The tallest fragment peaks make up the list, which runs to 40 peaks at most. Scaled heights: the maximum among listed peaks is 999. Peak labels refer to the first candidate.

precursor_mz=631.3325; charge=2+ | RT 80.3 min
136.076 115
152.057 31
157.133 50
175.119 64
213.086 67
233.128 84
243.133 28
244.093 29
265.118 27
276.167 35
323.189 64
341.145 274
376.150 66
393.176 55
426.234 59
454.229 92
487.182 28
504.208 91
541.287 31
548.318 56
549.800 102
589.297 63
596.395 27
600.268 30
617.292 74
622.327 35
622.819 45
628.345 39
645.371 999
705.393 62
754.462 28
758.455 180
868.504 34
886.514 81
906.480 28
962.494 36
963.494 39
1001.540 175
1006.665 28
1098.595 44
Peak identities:
175.12  y1 +R
548.32  y4 +PLY
645.37  y5 +P
323.19  y5^2+
758.46  y6 +L
886.51  y7 +Q
1001.54  y8 +D
1098.60  y9 +P
549.80  y9^2+
376.15  b3 +YPD
504.21  b4 +Q
617.29  b5 +L
628.35  y5-NH3
541.29  y9-NH3^2+
487.18  b4-NH3
600.27  b5-NH3
233.13  a2
589.30  a5
622.33  parent-H2O^2+
622.82  parent-NH3^2+
213.09  PD internal
244.09  DQ internal
341.15  PDQ internal
454.23  PDQL internal
136.08  imm Y
Putative IDs:
#1 YPDQLPPLYR (99%)
Calculated monoisotopic mass: 1260.6503 Da
Error: +0.1 ppm
Organism: Chlamydomonas reinhardtii
Residues whose order the peaks leave open: P7-Y9

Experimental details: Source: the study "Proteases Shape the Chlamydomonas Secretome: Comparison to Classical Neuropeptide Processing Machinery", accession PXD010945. Organism: Chlamydomonas reinhardtii. The sample: material: soluble secretome of mating gametes; extract: SDS-PAGE gel slice, tryptic digest. Cleaved with trypsin. The instrument was Orbitrap Fusion.